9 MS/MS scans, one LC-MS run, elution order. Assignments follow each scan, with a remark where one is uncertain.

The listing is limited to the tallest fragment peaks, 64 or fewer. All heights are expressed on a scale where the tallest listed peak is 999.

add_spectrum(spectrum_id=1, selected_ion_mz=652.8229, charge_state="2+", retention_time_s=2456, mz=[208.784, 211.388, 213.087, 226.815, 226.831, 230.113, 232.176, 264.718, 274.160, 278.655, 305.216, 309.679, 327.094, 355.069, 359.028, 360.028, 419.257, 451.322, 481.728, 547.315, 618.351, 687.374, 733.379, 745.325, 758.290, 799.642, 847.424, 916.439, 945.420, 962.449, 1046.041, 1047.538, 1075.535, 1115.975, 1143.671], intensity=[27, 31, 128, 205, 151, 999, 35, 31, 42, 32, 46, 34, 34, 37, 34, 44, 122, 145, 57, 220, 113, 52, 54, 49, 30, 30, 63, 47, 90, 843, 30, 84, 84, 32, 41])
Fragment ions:
213.087 → y2-NH3
230.113 → y2
305.216 → tag ion
419.257 → b1
547.315 → b2
618.351 → b3
733.379 → b4
847.424 → b5
945.420 → b6-NH3
962.449 → b6
1047.538 → a7
1075.535 → b7
Proposed sequence: [+304.2071]-NQAS[+27.9949]NDLPN [probable, 90%]
Precursor mass error: -1.3 ppm

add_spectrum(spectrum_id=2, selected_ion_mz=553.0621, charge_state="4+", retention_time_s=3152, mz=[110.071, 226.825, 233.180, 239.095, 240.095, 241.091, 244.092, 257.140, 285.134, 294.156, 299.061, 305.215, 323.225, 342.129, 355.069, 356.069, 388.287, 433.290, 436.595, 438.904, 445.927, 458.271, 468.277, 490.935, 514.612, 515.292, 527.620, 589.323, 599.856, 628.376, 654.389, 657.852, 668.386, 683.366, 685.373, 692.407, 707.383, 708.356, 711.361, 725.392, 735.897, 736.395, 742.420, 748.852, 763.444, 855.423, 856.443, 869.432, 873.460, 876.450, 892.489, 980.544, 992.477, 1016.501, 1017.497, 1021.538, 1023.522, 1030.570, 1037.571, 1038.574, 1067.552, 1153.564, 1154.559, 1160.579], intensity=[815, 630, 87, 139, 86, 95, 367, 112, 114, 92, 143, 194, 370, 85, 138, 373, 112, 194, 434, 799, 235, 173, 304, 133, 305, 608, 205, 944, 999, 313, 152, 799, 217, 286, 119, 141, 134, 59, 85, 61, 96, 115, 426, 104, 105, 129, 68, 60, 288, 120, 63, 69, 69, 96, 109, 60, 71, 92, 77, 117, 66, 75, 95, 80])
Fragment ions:
110.071 → immonium H
305.215 → tag ion
433.290 → b2++
445.927 → b6+++
458.271 → y4
515.292 → y5
527.620 → b8+++
599.856 → b5++
628.376 → y6
668.386 → b6++
725.392 → y7-NH3
742.420 → y7
873.460 → y8
Proposed sequence: [+304.2071]-QK[+304.2071]FEGHMNLGPSVR picked at isotope +1 [confident, 99%]
Organism: Bdellovibrio bacteriovorus

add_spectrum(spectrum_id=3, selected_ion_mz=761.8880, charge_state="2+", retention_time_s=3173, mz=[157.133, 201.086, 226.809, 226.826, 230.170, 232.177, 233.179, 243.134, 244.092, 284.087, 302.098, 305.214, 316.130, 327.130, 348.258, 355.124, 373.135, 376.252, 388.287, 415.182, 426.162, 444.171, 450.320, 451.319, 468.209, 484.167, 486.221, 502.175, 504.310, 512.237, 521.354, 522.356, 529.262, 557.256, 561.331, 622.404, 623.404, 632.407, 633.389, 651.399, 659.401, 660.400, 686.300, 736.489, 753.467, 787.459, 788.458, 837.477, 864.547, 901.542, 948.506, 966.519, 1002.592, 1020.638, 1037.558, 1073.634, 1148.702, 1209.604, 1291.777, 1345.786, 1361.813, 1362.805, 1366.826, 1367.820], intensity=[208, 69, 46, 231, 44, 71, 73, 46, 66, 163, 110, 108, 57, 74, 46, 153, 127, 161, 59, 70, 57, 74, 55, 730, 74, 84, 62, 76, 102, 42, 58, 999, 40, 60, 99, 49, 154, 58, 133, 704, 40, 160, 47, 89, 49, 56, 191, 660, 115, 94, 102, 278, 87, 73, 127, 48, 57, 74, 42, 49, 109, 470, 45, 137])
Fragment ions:
157.133 → a2
201.086 → int(AE)
243.134 → int(LE)
244.092 → int(GDA)
284.087 → int(EGD-H2O)
302.098 → int(EGD)
305.214 → tag ion
316.130 → int(EW)
373.135 → int(EGDA)
415.182 → int(LEGD)
451.319 → y1
468.209 → b5-H2O
486.221 → b5
522.356 → y2
529.262 → a6
557.256 → b6
633.389 → y3-H2O
651.399 → y3
686.300 → b7
837.477 → y4
948.506 → y5-H2O
966.519 → y5
1037.558 → y6
1209.604 → y8
Proposed sequence: ALEGDAEWEAK[+304.2071] [confident, 99%]
Precursor mass error: -1.4 ppm

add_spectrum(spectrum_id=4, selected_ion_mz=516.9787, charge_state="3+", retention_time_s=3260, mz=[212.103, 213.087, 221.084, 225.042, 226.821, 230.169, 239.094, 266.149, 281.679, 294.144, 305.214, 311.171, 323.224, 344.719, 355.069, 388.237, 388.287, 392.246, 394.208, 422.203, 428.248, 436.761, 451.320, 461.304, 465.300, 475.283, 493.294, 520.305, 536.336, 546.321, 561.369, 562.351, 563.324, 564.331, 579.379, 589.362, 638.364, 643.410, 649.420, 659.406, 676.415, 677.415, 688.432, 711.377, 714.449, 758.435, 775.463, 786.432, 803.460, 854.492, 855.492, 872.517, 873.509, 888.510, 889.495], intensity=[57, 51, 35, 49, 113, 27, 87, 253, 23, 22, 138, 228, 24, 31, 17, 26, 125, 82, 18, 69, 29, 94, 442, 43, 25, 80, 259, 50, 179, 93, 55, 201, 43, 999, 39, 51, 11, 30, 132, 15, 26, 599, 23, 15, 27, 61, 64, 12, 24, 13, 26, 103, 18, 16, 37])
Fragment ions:
281.679 → y2-NH3++
294.144 → int(PN[-17.0265]V)
305.214 → tag ion
388.237 → y4++
392.246 → b1
422.203 → int(PN[-17.0265]VQ)
428.248 → y5-NH3++
436.761 → y5++
451.320 → y1
465.300 → a2
475.283 → b2-H2O
493.294 → b2
520.305 → y7-NH3++
536.336 → a3
546.321 → b3-H2O
561.369 → y2-H2O
562.351 → y2-NH3
564.331 → b3
579.379 → y2
649.420 → a4
659.406 → b4-H2O
677.415 → b4
758.435 → y4-NH3
775.463 → y4
855.492 → y5-NH3
872.517 → y5
Proposed sequence: [+304.2071]-STALPN[-17.0265]VQK[+304.2071] [possible, 40%]; alternatively [+304.2071]-STALPNVQ[-17.0265]K[+304.2071] [unlikely, 20%]

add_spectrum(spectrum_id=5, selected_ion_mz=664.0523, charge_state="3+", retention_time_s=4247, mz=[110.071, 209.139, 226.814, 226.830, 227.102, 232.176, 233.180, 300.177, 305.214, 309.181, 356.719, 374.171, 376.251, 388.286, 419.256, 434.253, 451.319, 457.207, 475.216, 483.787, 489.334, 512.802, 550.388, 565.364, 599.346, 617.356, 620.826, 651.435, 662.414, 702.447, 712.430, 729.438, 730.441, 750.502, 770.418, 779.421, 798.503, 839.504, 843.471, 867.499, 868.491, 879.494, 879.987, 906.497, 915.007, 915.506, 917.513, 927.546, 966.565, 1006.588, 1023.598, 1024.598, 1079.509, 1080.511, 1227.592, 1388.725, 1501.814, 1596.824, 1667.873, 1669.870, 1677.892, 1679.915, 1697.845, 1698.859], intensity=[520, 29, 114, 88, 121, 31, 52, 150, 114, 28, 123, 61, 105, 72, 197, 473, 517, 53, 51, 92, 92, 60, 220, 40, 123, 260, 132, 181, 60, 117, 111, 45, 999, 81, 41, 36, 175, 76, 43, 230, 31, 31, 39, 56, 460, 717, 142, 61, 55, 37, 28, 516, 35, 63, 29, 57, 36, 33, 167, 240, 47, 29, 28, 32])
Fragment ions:
110.071 → immonium H
227.102 → int(PE)
305.214 → tag ion
374.171 → int(PEF)
419.256 → b1
434.253 → b5++
451.319 → y1
475.216 → int(PEFT)
483.787 → b6++
512.802 → y6++
550.388 → y2
599.346 → b3-H2O
617.356 → b3
651.435 → y3
702.447 → a4
712.430 → b4-H2O
730.441 → b4
798.503 → y4
839.504 → a5
867.499 → b5
927.546 → y5
966.565 → b6
1006.588 → y6-H2O
1024.598 → y6
Proposed sequence: [+304.2071]-NPTLHVPEFTVK[+304.2071] [probable, 90%]
Precursor mass error: -9.7 ppm

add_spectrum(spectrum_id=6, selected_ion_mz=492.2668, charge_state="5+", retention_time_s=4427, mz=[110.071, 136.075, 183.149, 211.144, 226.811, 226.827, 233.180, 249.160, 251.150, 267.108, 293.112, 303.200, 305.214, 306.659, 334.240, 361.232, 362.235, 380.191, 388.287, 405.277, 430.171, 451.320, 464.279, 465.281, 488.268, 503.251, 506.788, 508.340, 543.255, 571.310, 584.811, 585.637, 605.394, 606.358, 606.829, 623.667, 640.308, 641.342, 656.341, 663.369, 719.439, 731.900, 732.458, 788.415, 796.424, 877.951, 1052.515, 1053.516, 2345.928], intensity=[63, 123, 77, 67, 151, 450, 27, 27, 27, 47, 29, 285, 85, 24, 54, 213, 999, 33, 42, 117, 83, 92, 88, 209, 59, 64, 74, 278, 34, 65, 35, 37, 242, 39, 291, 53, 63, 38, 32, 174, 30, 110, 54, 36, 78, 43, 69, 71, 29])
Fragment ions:
110.071 → immonium H
136.075 → immonium Y
183.149 → int(PL-CO)
211.144 → int(PL)
251.150 → int(HI)
267.108 → int(EH)
293.112 → int(YE)
303.200 → y3++
305.214 → tag ion
334.240 → a1
362.235 → b1
380.191 → int(EHI)
430.171 → int(YEH)
451.320 → y1
465.281 → a2
488.268 → y11+++
503.251 → int(PLYE)
508.340 → y2
543.255 → int(LYEH)
571.310 → y8++
585.637 → y13+++
605.394 → y3
606.829 → y9++
640.308 → int(PLYEH)
663.369 → y10++
731.900 → y11++
796.424 → y12++
877.951 → y13++
Proposed sequence: [+304.2071]-GMPLYEHIAELNGTPGK[+304.2071] with a sodium ion in place of a proton (+21.982 Da); the site is not settled [probable, 90%]

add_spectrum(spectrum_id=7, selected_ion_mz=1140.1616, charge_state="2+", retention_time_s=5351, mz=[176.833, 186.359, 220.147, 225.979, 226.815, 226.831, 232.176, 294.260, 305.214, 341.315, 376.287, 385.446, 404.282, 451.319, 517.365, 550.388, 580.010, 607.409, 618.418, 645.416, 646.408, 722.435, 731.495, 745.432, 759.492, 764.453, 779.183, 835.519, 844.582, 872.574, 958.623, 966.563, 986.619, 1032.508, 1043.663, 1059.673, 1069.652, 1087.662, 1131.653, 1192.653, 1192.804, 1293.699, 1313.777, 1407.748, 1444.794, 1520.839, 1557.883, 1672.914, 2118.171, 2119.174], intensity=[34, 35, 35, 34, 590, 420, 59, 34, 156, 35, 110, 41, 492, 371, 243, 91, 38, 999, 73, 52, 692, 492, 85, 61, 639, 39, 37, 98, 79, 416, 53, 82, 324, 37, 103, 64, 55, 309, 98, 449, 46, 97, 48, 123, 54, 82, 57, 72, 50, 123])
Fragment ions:
305.214 → tag ion
376.287 → a1
404.282 → b1
451.319 → y1
517.365 → b2
550.388 → y2
607.409 → y3
618.418 → a3
646.408 → b3
722.435 → y4
731.495 → a4
759.492 → b4
835.519 → y5
844.582 → a5
872.574 → b5
958.623 → a6
966.563 → y6
986.619 → b6
1059.673 → a7
1069.652 → b7-H2O
1087.662 → b7
1131.653 → parent-NH3++
1192.653 → y8
1293.699 → y9
1407.748 → y10
1444.794 → b10
1520.839 → y11
1557.883 → b11
1672.914 → b12
Proposed sequence: [+304.2071]-VLELINTPEMLN[+0.9840]GVK[+304.2071] [confident, 99%]
Precursor mass error: -0.7 ppm

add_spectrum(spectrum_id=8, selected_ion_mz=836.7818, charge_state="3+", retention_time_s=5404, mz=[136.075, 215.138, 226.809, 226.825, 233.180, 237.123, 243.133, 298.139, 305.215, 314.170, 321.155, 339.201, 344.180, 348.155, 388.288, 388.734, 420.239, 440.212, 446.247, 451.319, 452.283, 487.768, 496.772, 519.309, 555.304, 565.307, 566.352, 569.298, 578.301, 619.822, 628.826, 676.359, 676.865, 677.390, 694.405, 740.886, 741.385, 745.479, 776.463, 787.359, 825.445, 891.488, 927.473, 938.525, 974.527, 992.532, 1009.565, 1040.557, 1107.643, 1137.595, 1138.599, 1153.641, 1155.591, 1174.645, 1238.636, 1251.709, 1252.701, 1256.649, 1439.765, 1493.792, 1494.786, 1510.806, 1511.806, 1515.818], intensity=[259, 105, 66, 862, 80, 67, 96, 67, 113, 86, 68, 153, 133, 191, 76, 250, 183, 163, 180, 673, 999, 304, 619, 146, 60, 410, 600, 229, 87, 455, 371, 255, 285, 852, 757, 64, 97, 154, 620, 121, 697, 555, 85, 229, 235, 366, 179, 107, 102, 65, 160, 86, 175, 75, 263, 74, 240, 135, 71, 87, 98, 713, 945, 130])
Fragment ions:
136.075 → immonium Y
215.138 → int(TI)
243.133 → int(IE)
305.215 → tag ion
314.170 → int(IEA)
344.180 → int(TIE)
440.212 → int(PGAVD)
451.319 → y1
452.283 → b1
496.772 → y6-NH3++
566.352 → y2
676.865 → y9++
677.390 → b4
694.405 → y3
776.463 → b5
825.445 → y4
891.488 → b6
938.525 → y5
974.527 → b7-H2O
992.532 → b7
1009.565 → y6
1137.595 → b8-H2O
1138.599 → y7
1155.591 → b8
1238.636 → b9-H2O
1251.709 → y8
1256.649 → b9
1515.818 → y10
Proposed sequence: [+304.2071]-FPGAVDTYTIEALMQDK[+304.2071] picked at isotope +1 [confident, 99%]
Organism: Bdellovibrio bacteriovorus

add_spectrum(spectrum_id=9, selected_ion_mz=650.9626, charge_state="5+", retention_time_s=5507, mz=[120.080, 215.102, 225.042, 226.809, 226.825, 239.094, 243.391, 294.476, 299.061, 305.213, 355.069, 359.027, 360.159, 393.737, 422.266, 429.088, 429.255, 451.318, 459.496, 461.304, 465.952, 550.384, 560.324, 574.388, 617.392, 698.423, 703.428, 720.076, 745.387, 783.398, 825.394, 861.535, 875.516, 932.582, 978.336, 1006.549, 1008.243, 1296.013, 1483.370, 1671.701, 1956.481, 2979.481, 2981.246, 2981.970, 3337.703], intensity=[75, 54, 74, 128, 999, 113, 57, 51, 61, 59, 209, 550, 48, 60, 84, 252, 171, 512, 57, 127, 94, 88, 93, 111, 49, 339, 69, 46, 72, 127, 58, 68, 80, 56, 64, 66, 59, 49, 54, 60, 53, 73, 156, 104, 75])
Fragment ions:
305.213 → tag ion
360.159 → int(MLD)
451.318 → y1
461.304 → b2
465.952 → y7+++
550.384 → y2
574.388 → b3
617.392 → int(PSK[+304.2071])
698.423 → y7++
703.428 → b4
875.516 → b6
1006.549 → b7
Proposed sequence: [+304.2071]-GVLETAMLDVMYDIPSK[+304.2071]NN[+0.9840]VK[+304.2071] [possible, 45%]; alternatively [+304.2071]-GVLETAMLDVMYDIPSK[+304.2071]N[+0.9840]NVK[+304.2071] [possible, 40%]
Organism: Bdellovibrio bacteriovorus

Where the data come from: Proteins were proteolysed with trypsin. Note that the instrument was Orbitrap Fusion Lumos.